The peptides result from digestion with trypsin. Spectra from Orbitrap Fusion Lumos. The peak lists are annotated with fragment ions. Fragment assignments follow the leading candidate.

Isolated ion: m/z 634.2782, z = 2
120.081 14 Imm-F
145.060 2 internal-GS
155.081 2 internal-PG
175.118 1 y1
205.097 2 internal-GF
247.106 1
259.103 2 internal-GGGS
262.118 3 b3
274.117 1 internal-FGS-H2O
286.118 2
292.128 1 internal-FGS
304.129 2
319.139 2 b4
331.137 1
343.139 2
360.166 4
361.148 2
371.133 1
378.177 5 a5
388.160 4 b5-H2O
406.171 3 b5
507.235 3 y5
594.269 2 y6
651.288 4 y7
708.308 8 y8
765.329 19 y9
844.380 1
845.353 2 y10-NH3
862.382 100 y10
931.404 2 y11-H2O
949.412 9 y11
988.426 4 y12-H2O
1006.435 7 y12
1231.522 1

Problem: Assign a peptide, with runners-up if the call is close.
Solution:
1) GGFGSPGGGSGGMSR: 0.99

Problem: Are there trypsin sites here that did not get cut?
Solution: No site was missed.

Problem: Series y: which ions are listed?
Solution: y1, y5, y6, y7, y8, y9, y10, y11 and y12.